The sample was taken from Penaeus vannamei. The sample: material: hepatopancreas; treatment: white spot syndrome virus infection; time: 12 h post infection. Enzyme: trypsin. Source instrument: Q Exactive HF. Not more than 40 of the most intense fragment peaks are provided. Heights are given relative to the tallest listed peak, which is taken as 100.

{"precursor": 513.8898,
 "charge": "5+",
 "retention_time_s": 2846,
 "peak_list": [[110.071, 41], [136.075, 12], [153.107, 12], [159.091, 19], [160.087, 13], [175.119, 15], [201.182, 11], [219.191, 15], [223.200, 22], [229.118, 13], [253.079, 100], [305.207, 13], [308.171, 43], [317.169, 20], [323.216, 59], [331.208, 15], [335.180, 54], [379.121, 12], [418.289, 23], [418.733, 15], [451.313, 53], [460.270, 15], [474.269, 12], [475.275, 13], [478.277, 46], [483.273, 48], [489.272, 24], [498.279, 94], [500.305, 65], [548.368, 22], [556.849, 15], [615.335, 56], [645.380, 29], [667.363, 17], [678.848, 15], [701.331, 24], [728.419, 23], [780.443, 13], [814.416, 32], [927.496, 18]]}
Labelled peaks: 110.071 H immonium; 175.119 y(1); 500.305 b(3)²⁺; 556.849 b(4)²⁺; 645.380 b(6)-NH3²⁺; 678.848 y(12)²⁺
Top candidate: [iTRAQ8plex]-K[iTRAQ8plex]FDLPPGVLEHFETATR
Reliability: very low, 30%